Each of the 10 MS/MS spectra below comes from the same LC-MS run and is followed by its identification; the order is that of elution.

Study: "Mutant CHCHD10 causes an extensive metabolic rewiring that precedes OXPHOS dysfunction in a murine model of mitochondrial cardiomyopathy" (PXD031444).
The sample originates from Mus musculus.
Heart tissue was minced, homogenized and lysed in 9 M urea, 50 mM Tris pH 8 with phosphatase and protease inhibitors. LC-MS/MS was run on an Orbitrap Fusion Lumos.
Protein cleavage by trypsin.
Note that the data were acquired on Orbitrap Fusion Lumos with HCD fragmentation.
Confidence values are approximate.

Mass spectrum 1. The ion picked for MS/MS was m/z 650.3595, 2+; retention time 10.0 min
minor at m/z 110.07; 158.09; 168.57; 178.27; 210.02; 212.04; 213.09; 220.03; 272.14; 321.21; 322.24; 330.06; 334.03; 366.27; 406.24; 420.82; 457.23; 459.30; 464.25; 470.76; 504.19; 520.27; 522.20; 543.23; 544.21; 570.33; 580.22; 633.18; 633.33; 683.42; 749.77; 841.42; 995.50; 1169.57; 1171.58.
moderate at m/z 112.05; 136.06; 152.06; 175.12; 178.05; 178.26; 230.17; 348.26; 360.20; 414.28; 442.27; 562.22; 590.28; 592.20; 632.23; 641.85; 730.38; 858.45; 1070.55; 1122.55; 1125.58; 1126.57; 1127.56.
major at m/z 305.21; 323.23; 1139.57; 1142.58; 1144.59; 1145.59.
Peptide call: [TMTpro]-HQLQEANR (confidence 99%)
Organism: Mus musculus
Neutral mass: 1298.704 Da
Order not shown by the fragments: A6-N7
Ions assigned: 110.07 -> immonium H | 158.09 -> y1-17 | 175.12 -> y1 | 272.14 -> y2-17 | 305.21 -> cleaved tag | 360.20 -> y3 | 406.24 -> b4^2 | 414.28 -> a1 | 442.27 -> b1 | 470.76 -> b5^2 | 570.33 -> b2 | 641.85 -> parent-17^2 | 683.42 -> b3 | 730.38 -> y6 | 841.42 -> y7-17 | 858.45 -> y7

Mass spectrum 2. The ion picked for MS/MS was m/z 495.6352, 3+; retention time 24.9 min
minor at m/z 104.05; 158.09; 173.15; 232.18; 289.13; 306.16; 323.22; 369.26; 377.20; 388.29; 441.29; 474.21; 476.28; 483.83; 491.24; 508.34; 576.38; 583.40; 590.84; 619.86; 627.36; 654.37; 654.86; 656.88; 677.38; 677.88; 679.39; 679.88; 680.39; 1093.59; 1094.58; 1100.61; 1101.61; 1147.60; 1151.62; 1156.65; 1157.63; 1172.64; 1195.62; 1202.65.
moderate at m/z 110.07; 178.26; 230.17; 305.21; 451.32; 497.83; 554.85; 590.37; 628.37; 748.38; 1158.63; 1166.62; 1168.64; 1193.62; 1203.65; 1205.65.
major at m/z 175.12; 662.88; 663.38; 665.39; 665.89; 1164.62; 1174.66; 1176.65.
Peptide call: [TMTpro]-K[TMTpro]GSINAMR (confidence 99%)
Organism: Mus musculus
Neutral mass: 1483.884 Da
Order not shown by the fragments: G2-S3
Ions assigned: 104.05 -> immonium M | 158.09 -> y1-17 | 175.12 -> y1 | 289.13 -> y2-17 | 305.21 -> cleaved tag | 306.16 -> y2 | 369.26 -> b1^2 | 377.20 -> y3 | 441.29 -> b3^2 | 474.21 -> y4-17 | 491.24 -> y4 | 497.83 -> b4^2 | 554.85 -> b5^2 | 590.37 -> b6^2 | 748.38 -> y7

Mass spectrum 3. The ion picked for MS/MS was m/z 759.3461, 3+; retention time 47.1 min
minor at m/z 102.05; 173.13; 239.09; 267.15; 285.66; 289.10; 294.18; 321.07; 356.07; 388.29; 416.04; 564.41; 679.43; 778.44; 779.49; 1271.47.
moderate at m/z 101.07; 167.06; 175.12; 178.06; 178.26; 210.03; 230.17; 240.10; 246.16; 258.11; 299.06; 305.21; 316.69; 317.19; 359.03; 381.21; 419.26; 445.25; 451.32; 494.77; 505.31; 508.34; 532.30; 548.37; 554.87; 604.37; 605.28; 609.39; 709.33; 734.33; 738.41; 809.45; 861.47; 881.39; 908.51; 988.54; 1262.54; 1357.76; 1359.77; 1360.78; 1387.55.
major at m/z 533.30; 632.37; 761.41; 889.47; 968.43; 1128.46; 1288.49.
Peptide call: [TMTpro]-NNVEQVC[Carbamidomethyl]C[Carbamidomethyl]SFEC[Carbamidomethyl]QAAR (confidence 99%)
Organism: Mus musculus
Neutral mass: 2275.016 Da
Order not shown by the fragments: none
Ions assigned: 101.07 -> immonium Q | 102.05 -> immonium E | 175.12 -> y1 | 240.10 -> int. EQ-18 | 246.16 -> y2 | 258.11 -> int. EQ | 289.10 -> int. C[Carbamidomethyl]Q | 305.21 -> cleaved tag | 317.19 -> y3 | 321.07 -> int. C[Carbamidomethyl]C[Carbamidomethyl] | 419.26 -> b1 | 445.25 -> y4 | 505.31 -> a2 | 533.30 -> b2 | 604.37 -> a3 | 605.28 -> y5 | 632.37 -> b3 | 734.33 -> y6 | 761.41 -> b4 | 861.47 -> a5 | 881.39 -> y7 | 889.47 -> b5 | 968.43 -> y8 | 988.54 -> b6 | 1128.46 -> y9 | 1271.47 -> y10-17 | 1288.49 -> y10 | 1387.55 -> y11

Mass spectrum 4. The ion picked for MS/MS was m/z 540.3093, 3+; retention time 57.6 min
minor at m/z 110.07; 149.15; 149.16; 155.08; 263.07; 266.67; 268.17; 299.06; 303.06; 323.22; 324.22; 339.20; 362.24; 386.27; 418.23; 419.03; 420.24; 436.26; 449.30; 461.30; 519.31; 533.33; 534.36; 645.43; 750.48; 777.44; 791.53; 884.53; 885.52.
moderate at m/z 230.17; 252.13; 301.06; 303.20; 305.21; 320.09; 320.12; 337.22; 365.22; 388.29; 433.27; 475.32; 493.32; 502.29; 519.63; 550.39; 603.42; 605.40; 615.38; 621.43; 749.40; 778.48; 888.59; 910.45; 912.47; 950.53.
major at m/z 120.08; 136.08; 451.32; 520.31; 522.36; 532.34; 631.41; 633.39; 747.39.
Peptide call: [TMTpro]-GIGVFGDM[Oxidation]AK[TMTpro] (confidence 99%)
Organism: Mus musculus
Neutral mass: 1617.906 Da
Order not shown by the fragments: G6-D7
Ions assigned: 120.08 -> immonium F | 305.21 -> cleaved tag | 320.09 -> int. GDM[Oxidation] | 320.12 -> int. FGD | 362.24 -> b1 | 451.32 -> y1 | 475.32 -> b2 | 522.36 -> y2 | 532.34 -> b3 | 603.42 -> a4 | 605.40 -> y3-64 | 631.41 -> b4 | 750.48 -> a5 | 777.44 -> y5-64 | 778.48 -> b5 | 950.53 -> b7
Looks chimeric with: [TMTpro]-QSLPPGLAVK[TMTpro] (3+, m/z 540.01): 520.31 -> b2 | 550.39 -> y2 | 621.43 -> y3 | 633.39 -> b3 | 791.53 -> y5 | 888.59 -> y6

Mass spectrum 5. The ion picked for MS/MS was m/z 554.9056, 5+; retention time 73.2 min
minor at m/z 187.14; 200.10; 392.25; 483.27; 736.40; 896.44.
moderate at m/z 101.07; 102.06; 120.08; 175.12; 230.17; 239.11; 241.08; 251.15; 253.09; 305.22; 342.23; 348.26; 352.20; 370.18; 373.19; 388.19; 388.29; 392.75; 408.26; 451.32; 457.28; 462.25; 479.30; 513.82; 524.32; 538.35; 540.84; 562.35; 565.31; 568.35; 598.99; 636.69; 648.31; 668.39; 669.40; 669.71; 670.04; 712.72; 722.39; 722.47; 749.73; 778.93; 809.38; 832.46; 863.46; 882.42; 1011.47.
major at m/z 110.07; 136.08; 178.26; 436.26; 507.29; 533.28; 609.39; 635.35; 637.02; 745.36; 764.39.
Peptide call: [TMTpro]-MAQEVLTHLK[TMTpro]EHPDAWTR (confidence 99%)
Organism: Mus musculus
Neutral mass: 2769.492 Da
Order not shown by the fragments: W16-T17
Ions assigned: 101.07 -> immonium Q | 102.06 -> immonium E | 110.07 -> immonium H | 175.12 -> y1 | 200.10 -> int. AQ | 239.11 -> int. TH | 251.15 -> int. HL | 305.22 -> cleaved tag | 352.20 -> int. LTH | 373.19 -> y6^2 | 408.26 -> a1 | 436.26 -> b1 | 462.25 -> y3 | 479.30 -> a2 | 507.29 -> b2 | 533.28 -> y4 | 562.35 -> int. K[TMTpro]E | 565.31 -> y11^3 | 598.99 -> y12^3 | 635.35 -> b3 | 636.69 -> y13^3 | 637.02 -> y13^3 M+1 | 648.31 -> y5 | 669.71 -> y14^3 | 670.04 -> y14^3 M+1 | 712.72 -> y15^3 | 722.39 -> y9^2 | 736.40 -> a4 | 745.36 -> y6 | 764.39 -> b4 | 778.93 -> y10^2 | 863.46 -> b5 | 882.42 -> y7 | 1011.47 -> y8

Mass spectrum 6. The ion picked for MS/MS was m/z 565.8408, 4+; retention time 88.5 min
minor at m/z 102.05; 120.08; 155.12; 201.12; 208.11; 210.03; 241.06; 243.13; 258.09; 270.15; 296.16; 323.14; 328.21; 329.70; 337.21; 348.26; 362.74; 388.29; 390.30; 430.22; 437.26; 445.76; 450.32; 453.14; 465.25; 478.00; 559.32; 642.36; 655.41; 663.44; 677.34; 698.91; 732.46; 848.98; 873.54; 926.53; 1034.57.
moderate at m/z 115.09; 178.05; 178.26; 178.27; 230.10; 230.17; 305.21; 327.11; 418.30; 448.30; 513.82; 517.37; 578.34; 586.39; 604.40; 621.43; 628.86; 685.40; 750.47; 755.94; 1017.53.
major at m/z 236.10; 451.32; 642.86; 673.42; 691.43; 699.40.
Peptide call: [TMTpro]-GK[TMTpro]TMEEILEGLK[TMTpro] (confidence 99%)
Organism: Mus musculus
Neutral mass: 2259.334 Da
Order not shown by the fragments: G1-T3
Ions assigned: 102.05 -> immonium E | 305.21 -> cleaved tag | 448.30 -> b3^2 | 451.32 -> y1 | 513.82 -> b4^2 | 578.34 -> b5^2 | 604.40 -> y3-17 | 621.43 -> y3 | 642.86 -> b6^2 | 699.40 -> b7^2 | 732.46 -> y4-18 | 750.47 -> y4 | 755.94 -> b8^2 | 848.98 -> b10^2

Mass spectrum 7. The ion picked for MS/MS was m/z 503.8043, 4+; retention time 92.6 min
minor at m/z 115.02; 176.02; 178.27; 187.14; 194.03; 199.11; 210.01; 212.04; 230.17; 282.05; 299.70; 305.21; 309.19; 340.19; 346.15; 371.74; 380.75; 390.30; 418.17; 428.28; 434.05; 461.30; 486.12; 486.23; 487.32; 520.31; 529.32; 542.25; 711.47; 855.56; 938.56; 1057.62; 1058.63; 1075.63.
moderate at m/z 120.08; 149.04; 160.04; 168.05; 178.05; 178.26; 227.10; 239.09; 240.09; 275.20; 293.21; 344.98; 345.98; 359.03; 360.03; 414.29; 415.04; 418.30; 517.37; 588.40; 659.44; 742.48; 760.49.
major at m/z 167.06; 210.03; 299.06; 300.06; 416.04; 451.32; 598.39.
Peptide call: [TMTpro]-IVAATLSDPELFK[TMTpro] (confidence 99%)
Organism: Mus musculus
Neutral mass: 2011.188 Da
Order not shown by the fragments: L6-D8, P9-E10
Ions assigned: 120.08 -> immonium F | 299.70 -> y2^2 | 305.21 -> cleaved tag | 340.19 -> int. PEL | 390.30 -> a1 | 418.30 -> b1 | 451.32 -> y1 | 517.37 -> b2 | 588.40 -> b3 | 598.39 -> y2 | 659.44 -> b4 | 711.47 -> y3 | 742.48 -> b5-18 | 760.49 -> b5 | 855.56 -> b6-18 | 1057.62 -> b8-18 | 1058.63 -> b8-18 M+1 | 1075.63 -> b8

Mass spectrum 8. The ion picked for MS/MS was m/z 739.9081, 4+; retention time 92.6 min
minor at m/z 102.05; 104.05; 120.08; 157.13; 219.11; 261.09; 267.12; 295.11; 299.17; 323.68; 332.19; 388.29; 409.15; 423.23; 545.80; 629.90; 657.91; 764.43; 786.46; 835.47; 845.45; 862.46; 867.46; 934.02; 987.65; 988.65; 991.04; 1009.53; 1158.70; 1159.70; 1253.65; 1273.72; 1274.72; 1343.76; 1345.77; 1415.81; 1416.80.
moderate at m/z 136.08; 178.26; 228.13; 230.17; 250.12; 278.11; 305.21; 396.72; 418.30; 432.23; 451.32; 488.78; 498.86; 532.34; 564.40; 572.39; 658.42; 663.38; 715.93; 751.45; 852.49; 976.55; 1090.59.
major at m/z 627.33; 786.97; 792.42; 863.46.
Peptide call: [TMTpro]-LNMEAINYMAADGDFK[TMTpro]IK[TMTpro] (confidence 99%)
Organism: Mus musculus
Neutral mass: 2955.603 Da
Order not shown by the fragments: none
Ions assigned: 102.05 -> immonium E | 104.05 -> immonium M | 120.08 -> immonium F | 136.08 -> immonium Y | 228.13 -> int. IN | 250.12 -> int. NY-28 | 261.09 -> int. ME | 267.12 -> int. YM-28 | 278.11 -> int. NY | 295.11 -> int. YM | 299.17 -> int. AIN | 305.21 -> cleaved tag | 409.15 -> int. NYM | 418.30 -> b1 | 451.32 -> y1 | 498.86 -> y3^2 | 532.34 -> b2 | 564.40 -> y2 | 572.39 -> y4^2 | 629.90 -> y5^2 | 658.42 -> y6^2 | 663.38 -> b3 | 715.93 -> y7^2 | 751.45 -> y8^2 | 764.43 -> a4 | 786.97 -> y9^2 | 792.42 -> b4 | 835.47 -> a5 | 845.45 -> b5-18 | 852.49 -> y10^2 | 863.46 -> b5 | 934.02 -> y11^2 | 976.55 -> b6 | 991.04 -> y12^2 | 1090.59 -> b7 | 1253.65 -> b8

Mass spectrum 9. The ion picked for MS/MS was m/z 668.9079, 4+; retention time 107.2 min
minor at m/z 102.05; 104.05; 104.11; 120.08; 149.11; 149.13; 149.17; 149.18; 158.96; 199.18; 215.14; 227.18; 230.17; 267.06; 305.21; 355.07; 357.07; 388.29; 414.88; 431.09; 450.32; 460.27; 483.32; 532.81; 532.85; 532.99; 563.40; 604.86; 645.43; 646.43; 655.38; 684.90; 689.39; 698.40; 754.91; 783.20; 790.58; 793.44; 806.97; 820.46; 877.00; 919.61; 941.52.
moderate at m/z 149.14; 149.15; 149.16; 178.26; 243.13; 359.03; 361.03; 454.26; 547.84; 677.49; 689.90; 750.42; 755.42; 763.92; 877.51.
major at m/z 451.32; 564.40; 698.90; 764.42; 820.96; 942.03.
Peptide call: [TMTpro]-K[TMTpro]EVENTSMILELIIK[TMTpro] (confidence 99%)
Organism: Mus musculus
Neutral mass: 2671.602 Da
Order not shown by the fragments: K1-V3
Ions assigned: 102.05 -> immonium E | 104.05 -> immonium M | 199.18 -> int. IL-28 | 215.14 -> int. LE-28 | 227.18 -> int. IL | 243.13 -> int. LE | 305.21 -> cleaved tag | 451.32 -> y1 | 483.32 -> b3^2 | 547.84 -> b4^2 | 564.40 -> y2 | 604.86 -> b5^2 | 655.38 -> b6^2 | 677.49 -> y3 | 689.90 -> b7-18^2 | 698.90 -> b7^2 | 755.42 -> b8-18^2 | 764.42 -> b8^2 | 790.58 -> y4 | 820.96 -> b9^2 | 877.51 -> b10^2 | 919.61 -> y5 | 942.03 -> b11^2

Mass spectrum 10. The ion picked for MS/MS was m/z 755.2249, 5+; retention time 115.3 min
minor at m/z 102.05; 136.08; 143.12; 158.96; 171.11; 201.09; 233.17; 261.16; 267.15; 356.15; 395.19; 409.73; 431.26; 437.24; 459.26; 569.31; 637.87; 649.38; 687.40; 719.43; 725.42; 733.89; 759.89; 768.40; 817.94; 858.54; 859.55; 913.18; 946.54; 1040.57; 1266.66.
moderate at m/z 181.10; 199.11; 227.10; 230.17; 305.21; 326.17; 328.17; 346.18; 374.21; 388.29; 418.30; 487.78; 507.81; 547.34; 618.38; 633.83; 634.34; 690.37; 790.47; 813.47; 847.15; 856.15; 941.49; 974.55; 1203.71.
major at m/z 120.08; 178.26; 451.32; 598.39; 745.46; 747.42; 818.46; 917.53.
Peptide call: [TMTpro]-LEAEAVPEVSEK[TMTpro]YEISSVPTFLFFK[TMTpro] (confidence 90%)
Organism: Mus musculus
Neutral mass: 3771.088 Da
Order not shown by the fragments: P7-V18, P19-F21
Ions assigned: 102.05 -> immonium E | 120.08 -> immonium F | 136.08 -> immonium Y | 143.12 -> int. AV-28 | 171.11 -> int. AV | 181.10 -> int. PT-18 | 199.11 -> int. PT | 201.09 -> int. EA | 227.10 -> int. PE | 233.17 -> int. FL-28 | 261.16 -> int. FL | 305.21 -> cleaved tag | 326.17 -> int. VPE | 328.17 -> int. PTF-18 | 346.18 -> int. PTF | 418.30 -> b1 | 451.32 -> y1 | 459.26 -> int. PTFL | 547.34 -> b2 | 598.39 -> y2 | 618.38 -> b3 | 649.38 -> int. SEK[TMTpro] | 719.43 -> a4 | 725.42 -> int. EK[TMTpro]Y | 745.46 -> y3 | 747.42 -> b4 | 790.47 -> a5 | 818.46 -> b5 | 858.54 -> y4 | 917.53 -> b6 | 974.55 -> int. PEVSEK[TMTpro] | 1203.71 -> y7